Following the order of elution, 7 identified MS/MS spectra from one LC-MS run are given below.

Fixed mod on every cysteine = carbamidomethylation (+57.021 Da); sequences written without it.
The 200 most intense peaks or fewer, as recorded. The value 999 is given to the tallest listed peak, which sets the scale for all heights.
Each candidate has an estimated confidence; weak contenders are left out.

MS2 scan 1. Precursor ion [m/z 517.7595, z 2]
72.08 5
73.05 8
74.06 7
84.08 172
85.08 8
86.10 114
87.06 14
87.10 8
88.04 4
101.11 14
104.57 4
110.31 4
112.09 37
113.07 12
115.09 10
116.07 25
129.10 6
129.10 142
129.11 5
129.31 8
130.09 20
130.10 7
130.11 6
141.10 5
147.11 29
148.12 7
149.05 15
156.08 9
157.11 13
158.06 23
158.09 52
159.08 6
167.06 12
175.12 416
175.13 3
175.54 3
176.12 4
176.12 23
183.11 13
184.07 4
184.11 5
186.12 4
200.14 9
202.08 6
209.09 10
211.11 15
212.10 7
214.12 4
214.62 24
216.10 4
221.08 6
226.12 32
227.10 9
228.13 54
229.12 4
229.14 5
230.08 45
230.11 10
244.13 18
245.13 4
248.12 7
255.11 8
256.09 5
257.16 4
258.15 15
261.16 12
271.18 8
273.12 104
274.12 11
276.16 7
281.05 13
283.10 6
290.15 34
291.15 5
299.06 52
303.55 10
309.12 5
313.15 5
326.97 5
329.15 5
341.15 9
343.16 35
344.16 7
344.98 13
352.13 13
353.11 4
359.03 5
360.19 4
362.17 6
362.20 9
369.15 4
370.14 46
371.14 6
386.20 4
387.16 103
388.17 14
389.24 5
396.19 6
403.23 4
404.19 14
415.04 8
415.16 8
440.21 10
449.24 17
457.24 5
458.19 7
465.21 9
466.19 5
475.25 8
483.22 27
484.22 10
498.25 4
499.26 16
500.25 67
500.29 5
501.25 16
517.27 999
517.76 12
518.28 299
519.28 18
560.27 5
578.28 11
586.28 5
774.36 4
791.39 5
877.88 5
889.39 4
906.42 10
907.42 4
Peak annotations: 147.11 y(1), 261.16 y(2), 362.20 y(3), 449.24 y(4), 578.28 y(5), 791.39 y(7), 906.42 y(8), 244.13 b(2), 457.24 b(4), 586.28 b(5), 129.10 y(1)-H2O, 130.09 y(1)-NH3, 560.27 y(5)-H2O, 889.39 y(8)-NH3, 226.12 b(2)-H2O, 227.10 b(2)-NH3, 341.15 b(3)-NH3, 440.21 b(4)-NH3, 101.11 a(1), 517.76 parent(2+), 72.08 imm V, 74.06 imm T, 84.08 imm K-NH3, 87.06 imm N, 88.04 imm D, 85.08 imm K-NH3 13C, 148.12 y(1) 13C, 245.13 b(2) 13C, 907.42 y(8) 13C
Suggested sequence: KDNVESTNK, probable
Matched intensity: 16%; Neutral mass: 1033.504 Da

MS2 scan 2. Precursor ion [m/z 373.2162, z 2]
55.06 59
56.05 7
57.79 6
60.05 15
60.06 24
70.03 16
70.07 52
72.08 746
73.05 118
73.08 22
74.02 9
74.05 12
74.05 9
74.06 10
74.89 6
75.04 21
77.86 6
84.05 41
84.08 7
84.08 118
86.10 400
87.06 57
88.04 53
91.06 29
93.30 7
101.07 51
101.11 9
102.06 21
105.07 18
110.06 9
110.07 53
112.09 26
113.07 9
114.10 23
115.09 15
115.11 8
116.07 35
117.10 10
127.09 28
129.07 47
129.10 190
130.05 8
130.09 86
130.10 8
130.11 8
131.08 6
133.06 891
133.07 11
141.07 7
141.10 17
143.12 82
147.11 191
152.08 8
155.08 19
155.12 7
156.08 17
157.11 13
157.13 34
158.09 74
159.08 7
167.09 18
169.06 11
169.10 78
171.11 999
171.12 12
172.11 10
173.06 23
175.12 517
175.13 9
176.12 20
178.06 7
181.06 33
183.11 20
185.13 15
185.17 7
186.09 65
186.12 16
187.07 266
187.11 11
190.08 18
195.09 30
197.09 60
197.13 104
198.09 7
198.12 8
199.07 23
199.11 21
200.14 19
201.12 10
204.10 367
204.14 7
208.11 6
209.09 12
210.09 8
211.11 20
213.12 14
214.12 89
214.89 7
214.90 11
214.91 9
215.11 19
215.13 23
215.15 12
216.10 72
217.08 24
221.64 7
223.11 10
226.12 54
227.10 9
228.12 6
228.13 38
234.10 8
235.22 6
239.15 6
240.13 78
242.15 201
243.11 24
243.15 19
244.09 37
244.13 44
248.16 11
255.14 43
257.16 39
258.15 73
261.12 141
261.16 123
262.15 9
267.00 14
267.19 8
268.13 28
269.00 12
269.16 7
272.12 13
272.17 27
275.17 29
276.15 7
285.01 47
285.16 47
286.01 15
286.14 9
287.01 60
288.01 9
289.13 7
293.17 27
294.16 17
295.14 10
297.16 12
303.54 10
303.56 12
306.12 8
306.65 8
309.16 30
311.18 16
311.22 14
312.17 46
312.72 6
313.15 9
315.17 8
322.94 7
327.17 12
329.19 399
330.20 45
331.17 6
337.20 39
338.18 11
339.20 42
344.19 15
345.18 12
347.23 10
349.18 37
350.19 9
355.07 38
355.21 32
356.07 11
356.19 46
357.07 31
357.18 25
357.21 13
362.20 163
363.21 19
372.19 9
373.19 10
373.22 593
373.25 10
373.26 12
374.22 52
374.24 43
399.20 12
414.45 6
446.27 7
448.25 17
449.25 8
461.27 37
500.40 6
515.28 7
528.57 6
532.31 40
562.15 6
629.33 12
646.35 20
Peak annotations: 147.11 y(1), 275.17 y(2), 362.20 y(3), 461.27 y(4), 532.31 y(5), 646.35 y(6), 214.12 b(2), 285.16 b(3), 129.10 y(1)-H2O, 130.09 y(1)-NH3, 258.15 y(2)-NH3, 344.19 y(3)-H2O, 345.18 y(3)-NH3, 515.28 y(5)-NH3, 629.33 y(6)-NH3, 315.17 y(6)-NH3(2+), 197.09 b(2)-NH3, 268.13 b(3)-NH3, 186.12 a(2), 257.16 a(3), 60.05 imm S, 72.08 imm V, 84.05 imm Q-NH3, 84.08 imm K-NH3, 87.06 imm N, 101.07 imm Q, 101.11 imm K, 73.08 imm V 13C, 363.21 y(3) 13C
Suggested sequence: VNAVSQK, probable
Matched intensity: 21%; Neutral mass: 744.418 Da

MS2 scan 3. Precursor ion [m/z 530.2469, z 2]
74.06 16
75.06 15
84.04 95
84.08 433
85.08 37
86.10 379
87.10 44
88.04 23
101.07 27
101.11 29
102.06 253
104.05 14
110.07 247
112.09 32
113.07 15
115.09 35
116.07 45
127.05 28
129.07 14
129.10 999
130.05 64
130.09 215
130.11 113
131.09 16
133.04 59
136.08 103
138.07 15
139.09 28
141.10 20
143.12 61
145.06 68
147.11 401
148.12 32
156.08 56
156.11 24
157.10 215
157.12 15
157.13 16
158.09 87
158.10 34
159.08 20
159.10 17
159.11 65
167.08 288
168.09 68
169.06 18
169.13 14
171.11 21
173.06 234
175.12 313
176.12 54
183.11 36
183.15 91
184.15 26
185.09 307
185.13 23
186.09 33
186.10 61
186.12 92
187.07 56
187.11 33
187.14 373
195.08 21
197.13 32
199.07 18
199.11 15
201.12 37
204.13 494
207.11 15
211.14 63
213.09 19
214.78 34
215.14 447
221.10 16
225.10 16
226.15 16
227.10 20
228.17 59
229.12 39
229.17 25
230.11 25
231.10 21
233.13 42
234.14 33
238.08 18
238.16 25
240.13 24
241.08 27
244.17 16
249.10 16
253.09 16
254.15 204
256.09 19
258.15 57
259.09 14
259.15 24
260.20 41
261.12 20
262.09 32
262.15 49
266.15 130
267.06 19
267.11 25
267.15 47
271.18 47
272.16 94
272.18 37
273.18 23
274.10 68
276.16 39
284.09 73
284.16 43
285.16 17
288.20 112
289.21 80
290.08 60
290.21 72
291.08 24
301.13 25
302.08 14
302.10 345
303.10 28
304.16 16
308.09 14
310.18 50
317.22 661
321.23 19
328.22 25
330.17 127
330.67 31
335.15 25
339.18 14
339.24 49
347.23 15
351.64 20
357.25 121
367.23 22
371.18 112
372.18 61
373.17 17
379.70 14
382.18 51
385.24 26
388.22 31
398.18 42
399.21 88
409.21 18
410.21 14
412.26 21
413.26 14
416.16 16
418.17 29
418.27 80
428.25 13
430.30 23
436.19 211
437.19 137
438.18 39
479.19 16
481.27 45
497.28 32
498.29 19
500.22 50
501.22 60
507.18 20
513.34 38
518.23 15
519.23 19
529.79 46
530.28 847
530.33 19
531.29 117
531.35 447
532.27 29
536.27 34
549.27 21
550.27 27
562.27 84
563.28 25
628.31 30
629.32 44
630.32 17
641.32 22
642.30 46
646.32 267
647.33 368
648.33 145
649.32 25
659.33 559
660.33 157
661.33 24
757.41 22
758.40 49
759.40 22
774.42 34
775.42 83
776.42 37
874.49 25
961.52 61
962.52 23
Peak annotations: 175.12 y(1), 262.15 y(2), 399.21 y(3), 562.27 y(4), 659.33 y(5), 330.17 y(5)(2+), 758.40 y(6), 379.70 y(6)(2+), 173.06 b(2), 302.10 b(3), 158.09 y(1)-NH3, 382.18 y(3)-NH3, 641.32 y(5)-H2O, 642.30 y(5)-NH3, 284.09 b(3)-H2O, 88.04 a(1), 145.06 a(2), 274.10 a(3), 398.18 int. PYH, 84.04 imm E-H2O, 102.06 imm E, 110.07 imm H, 112.09 imm R-NH3, 136.08 imm Y, 159.10 y(1)-NH3 13C, 176.12 y(1) 13C, 303.10 b(3) 13C, 330.67 y(5)(2+) 13C, 563.28 y(4) 13C, 660.33 y(5) 13C, 661.33 y(5) 13C2, 759.40 y(6) 13C
Suggested sequence: DGEVPYHSR, secure
Matched intensity: 21%; Neutral mass: 1058.479 Da

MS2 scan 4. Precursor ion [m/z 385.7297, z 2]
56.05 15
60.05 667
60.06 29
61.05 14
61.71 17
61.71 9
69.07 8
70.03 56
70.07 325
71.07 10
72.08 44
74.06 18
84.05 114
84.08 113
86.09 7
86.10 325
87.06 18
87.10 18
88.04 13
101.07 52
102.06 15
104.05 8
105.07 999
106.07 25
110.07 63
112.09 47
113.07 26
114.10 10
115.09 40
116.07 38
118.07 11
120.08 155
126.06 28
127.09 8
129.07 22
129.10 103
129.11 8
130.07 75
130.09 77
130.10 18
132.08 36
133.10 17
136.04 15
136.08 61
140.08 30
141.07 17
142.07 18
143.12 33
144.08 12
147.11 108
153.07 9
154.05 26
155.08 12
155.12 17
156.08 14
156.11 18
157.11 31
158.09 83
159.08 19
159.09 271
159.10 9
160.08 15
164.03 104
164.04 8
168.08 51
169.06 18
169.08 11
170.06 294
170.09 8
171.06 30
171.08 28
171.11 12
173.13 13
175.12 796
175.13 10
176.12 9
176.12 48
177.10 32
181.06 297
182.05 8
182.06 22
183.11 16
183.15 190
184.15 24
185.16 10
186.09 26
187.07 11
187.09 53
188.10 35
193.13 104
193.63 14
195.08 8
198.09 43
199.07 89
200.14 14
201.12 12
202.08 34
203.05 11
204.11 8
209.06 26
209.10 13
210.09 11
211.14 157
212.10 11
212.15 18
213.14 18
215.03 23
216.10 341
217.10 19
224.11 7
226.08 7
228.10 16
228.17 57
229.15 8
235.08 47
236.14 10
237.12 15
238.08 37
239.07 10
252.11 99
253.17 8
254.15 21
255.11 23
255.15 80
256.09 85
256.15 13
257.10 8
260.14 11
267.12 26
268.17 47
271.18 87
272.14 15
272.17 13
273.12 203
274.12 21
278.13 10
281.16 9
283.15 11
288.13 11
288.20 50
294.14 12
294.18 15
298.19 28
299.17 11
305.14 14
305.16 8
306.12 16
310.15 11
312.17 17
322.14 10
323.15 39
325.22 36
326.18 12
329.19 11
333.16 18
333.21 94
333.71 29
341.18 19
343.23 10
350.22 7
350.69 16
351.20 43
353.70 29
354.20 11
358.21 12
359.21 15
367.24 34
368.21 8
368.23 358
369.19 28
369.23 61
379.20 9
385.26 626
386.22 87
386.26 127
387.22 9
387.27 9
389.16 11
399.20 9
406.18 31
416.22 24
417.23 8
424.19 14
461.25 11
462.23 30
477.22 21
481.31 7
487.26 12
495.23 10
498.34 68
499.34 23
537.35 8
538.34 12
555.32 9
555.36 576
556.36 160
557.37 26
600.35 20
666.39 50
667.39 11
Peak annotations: 175.12 y(1), 288.20 y(2), 498.34 y(4), 555.36 y(5), 216.10 b(2), 273.12 b(3), 157.11 y(1)-H2O, 158.09 y(1)-NH3, 271.18 y(2)-NH3, 367.24 y(3)-H2O, 368.23 y(3)-NH3, 481.31 y(4)-NH3, 538.34 y(5)-NH3, 666.39 y(6)-NH3, 198.09 b(2)-H2O, 199.07 b(2)-NH3, 255.11 b(3)-H2O, 256.09 b(3)-NH3, 60.05 a(1), 188.10 a(2), 143.12 int. GL-CO, 171.11 int. GL, 183.15 int. LP-CO, 186.09 int. QG, 211.14 int. LP, 268.17 int. GLP, 299.17 int. QGL, 70.07 imm P, 84.05 imm Q-NH3, 86.10 imm L/I, 101.07 imm Q, 112.09 imm R-NH3, 129.11 imm R, 61.05 a(1) 13C, 71.07 imm P 13C, 87.10 imm L/I 13C, 176.12 y(1) 13C, 184.15 int. LP-CO 13C, 212.15 int. LP 13C, 217.10 b(2) 13C, 257.10 b(3)-NH3 13C, 274.12 b(3) 13C, 369.23 y(3)-NH3 13C, 499.34 y(4) 13C, 556.36 y(5) 13C, 557.37 y(5) 13C2, 667.39 y(6)-NH3 13C
Suggested sequence: SQGLPLR, probable
Matched intensity: 46%; Neutral mass: 769.445 Da

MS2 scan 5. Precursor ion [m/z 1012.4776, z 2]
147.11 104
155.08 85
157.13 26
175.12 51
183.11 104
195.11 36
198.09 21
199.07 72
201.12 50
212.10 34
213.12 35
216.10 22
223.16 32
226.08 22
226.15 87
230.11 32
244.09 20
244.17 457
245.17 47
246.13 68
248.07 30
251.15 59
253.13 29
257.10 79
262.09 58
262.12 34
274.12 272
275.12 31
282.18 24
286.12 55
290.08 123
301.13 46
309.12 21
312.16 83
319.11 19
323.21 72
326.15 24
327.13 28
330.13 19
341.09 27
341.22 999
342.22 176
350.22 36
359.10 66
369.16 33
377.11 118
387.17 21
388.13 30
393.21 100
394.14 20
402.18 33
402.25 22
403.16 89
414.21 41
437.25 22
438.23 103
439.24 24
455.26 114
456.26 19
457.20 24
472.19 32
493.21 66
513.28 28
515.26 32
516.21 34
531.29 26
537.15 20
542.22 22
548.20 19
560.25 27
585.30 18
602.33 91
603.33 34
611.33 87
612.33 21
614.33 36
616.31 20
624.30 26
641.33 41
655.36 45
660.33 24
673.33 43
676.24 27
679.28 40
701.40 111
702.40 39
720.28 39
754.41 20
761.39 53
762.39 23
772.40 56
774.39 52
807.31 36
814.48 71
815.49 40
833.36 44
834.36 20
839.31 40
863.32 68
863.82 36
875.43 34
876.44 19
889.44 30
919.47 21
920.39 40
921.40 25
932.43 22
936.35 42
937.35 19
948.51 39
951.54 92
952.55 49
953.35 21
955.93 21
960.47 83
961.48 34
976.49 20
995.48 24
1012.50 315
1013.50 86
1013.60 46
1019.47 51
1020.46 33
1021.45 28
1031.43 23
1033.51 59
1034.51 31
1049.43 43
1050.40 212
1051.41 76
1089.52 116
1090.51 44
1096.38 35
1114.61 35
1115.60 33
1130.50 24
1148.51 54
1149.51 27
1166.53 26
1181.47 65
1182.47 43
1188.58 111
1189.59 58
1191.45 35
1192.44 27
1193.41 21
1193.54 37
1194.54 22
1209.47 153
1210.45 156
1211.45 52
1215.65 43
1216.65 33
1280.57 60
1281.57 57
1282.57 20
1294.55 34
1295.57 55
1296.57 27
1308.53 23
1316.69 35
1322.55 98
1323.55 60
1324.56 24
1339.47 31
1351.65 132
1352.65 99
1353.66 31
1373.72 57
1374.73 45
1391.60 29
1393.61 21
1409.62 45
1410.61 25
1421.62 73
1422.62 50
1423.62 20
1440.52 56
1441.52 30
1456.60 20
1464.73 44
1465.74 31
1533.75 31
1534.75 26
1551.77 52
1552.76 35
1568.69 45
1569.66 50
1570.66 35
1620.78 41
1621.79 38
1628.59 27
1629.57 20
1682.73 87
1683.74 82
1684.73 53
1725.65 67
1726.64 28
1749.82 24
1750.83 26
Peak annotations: 147.11 y(1), 244.17 y(2), 341.22 y(3), 455.26 y(4), 602.33 y(5), 701.40 y(6), 814.48 y(7), 951.54 y(8), 1114.61 y(9), 1215.65 y(10), 1316.69 y(11), 1373.72 y(12), 1533.75 y(13), 1620.78 y(14), 1749.82 y(15), 274.12 b(2), 403.16 b(3), 1209.47 b(10), 1322.55 b(11), 1421.62 b(12), 1568.69 b(13), 1682.73 b(14), 226.15 y(2)-H2O, 323.21 y(3)-H2O, 437.25 y(4)-H2O, 438.23 y(4)-NH3, 585.30 y(5)-NH3, 472.19 b(4)-H2O, 1191.45 b(10)-H2O, 833.36 b(14)-NH3(2+), 246.13 a(2), 1181.47 a(10), 1294.55 a(11), 195.11 int. PP, 212.10 int. NP, 223.16 int. HL-CO, 248.07 int. SC, 251.15 int. HL, 262.09 int. CE-CO, 262.12 int. FN, 290.08 int. CE, 301.13 int. YH, 319.11 int. CGT, 350.22 int. HLV, 359.10 int. CES-H2O, 377.11 int. CES, 402.18 int. TYH, 414.21 int. YHL, 513.28 int. YHLV, 515.26 int. TYHL, 537.15 int. CESC, 245.17 y(2) 13C, 275.12 b(2) 13C, 342.22 y(3) 13C, 439.24 y(4)-NH3 13C, 456.26 y(4) 13C, 603.33 y(5) 13C, 702.40 y(6) 13C, 815.49 y(7) 13C, 952.55 y(8) 13C, 1115.60 y(9) 13C, 1182.47 a(10) 13C, 1216.65 y(10) 13C, 1295.57 a(11) 13C, 1296.57 a(11) 13C2, 1323.55 b(11) 13C, 1324.56 b(11) 13C2, 1374.73 y(12) 13C, 1422.62 b(12) 13C, 1423.62 b(12) 13C2, 1534.75 y(13) 13C, 1621.79 y(14) 13C, 1683.74 b(14) 13C, 1684.73 b(14) 13C2, 1750.83 y(15) 13C
Suggested sequence: ICESCGTTYHLVFNPPK via the M+1 peak, probable
Matched intensity: 50%; Neutral mass: 2022.941 Da (M+1 peak)

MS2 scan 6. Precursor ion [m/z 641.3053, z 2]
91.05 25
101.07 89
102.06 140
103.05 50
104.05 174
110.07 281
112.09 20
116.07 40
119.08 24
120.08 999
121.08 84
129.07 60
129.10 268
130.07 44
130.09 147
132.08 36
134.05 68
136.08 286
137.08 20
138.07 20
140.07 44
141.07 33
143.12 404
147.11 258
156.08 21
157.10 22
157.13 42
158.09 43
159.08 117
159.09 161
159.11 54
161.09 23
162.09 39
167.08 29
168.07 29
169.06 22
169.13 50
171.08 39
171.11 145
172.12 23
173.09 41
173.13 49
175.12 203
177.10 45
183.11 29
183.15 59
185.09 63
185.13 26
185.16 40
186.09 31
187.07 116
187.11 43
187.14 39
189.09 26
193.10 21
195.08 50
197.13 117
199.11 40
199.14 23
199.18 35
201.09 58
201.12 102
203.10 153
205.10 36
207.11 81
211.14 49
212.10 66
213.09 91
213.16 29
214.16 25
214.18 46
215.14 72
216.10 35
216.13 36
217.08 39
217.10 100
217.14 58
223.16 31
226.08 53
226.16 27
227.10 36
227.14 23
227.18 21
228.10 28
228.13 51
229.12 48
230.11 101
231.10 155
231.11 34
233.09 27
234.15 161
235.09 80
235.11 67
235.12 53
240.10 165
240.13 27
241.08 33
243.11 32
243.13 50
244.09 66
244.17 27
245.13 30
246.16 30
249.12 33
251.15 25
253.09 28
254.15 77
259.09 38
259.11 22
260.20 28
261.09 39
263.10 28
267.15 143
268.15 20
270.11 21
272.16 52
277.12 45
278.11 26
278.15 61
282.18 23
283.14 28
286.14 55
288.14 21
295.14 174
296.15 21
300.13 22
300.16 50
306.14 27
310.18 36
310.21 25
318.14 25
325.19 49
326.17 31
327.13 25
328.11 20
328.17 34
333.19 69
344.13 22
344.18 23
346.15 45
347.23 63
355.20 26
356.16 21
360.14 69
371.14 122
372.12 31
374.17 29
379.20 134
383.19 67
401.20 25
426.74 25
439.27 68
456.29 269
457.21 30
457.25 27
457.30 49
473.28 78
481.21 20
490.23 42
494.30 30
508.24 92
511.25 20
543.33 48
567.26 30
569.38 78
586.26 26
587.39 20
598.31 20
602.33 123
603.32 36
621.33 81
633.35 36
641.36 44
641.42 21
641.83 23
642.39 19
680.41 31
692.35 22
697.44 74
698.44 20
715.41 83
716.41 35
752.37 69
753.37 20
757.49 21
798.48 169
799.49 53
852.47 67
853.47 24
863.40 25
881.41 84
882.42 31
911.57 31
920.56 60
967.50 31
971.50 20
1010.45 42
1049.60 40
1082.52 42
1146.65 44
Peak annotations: 147.11 y(1), 278.15 y(2), 379.20 y(3), 508.24 y(4), 621.33 y(5), 752.37 y(6), 881.41 y(7), 1010.45 y(8), 171.11 b(2), 272.16 b(3), 401.20 b(4), 129.10 y(1)-H2O, 130.09 y(1)-NH3, 490.23 y(4)-H2O, 863.40 y(7)-H2O, 254.15 b(3)-H2O, 383.19 b(4)-H2O, 143.12 a(2), 244.17 a(3), 102.06 imm E, 104.05 imm M, 172.12 b(2) 13C, 753.37 y(6) 13C, 882.42 y(7) 13C
Suggested sequence: GLTEEMIETMK, secure
Matched intensity: 20%; Neutral mass: 1280.596 Da

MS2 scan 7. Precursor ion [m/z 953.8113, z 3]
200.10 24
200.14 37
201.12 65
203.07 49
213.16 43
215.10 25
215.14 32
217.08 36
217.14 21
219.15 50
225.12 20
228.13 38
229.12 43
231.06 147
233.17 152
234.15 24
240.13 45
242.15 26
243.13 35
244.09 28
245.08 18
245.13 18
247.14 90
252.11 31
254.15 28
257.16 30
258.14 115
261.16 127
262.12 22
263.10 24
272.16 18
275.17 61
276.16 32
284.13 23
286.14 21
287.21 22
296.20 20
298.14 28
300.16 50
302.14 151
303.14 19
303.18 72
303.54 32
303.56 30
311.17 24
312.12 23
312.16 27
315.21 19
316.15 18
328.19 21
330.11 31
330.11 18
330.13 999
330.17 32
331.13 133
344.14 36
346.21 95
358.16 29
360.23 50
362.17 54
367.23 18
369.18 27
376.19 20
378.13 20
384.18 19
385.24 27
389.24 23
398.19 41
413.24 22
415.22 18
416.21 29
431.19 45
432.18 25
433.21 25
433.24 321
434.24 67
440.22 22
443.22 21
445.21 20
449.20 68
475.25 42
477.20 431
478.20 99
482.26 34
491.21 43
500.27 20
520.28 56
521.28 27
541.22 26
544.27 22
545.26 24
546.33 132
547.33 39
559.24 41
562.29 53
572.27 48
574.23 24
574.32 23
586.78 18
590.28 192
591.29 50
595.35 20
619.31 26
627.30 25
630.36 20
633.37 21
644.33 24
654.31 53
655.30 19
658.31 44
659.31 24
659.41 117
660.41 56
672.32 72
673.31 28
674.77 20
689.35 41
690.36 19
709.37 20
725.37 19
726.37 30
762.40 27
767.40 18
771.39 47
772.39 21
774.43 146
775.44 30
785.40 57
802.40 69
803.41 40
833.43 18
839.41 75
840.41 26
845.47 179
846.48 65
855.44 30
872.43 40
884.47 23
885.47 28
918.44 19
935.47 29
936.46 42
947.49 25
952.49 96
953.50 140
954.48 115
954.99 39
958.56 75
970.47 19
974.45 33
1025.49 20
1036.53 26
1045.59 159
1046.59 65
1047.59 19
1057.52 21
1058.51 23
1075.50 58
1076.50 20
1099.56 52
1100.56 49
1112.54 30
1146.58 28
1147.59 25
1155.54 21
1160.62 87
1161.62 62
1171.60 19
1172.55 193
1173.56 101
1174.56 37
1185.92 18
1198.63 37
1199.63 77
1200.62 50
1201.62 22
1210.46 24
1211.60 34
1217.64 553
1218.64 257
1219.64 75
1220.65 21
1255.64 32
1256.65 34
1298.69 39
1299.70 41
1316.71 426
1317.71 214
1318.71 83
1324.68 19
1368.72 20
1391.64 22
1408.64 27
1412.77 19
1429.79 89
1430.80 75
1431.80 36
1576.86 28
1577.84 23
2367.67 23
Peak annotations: 276.16 y(2), 389.24 y(3), 520.28 y(4), 633.37 y(5), 762.40 y(6), 833.43 y(7), 947.49 y(8), 1146.58 y(10), 245.13 b(2), 725.37 b(6), 839.41 b(7), 1099.56 b(9), 1198.63 b(10), 1255.64 b(11), 1368.72 b(12), 258.14 y(2)-H2O, 1057.52 y(9)-H2O, 1058.51 y(9)-NH3, 872.43 y(16)-NH3(2+), 935.47 b(8)-NH3, 217.14 a(2), 521.28 y(4) 13C, 840.41 b(7) 13C, 1100.56 b(9) 13C
Suggested sequence: IMTEHLNIFVGLTDEAQNAEIMIEK, probable
Matched intensity: 7%; Neutral mass: 2858.412 Da

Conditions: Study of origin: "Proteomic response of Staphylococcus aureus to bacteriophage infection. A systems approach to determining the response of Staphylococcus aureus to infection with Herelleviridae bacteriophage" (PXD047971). Sample source (organism): Staphylococcus aureus. Cells were lysed with lysostaphin and deoxycholate, reduced with TCEP, alkylated with chloroacetamide, precipitated with chloroform-methanol, digested with trypsin and desalted on C18. Analysis was by nanoLC reversed-phase C18 on a Q Exactive HF-X with nano-ESI. Digestion enzyme: trypsin.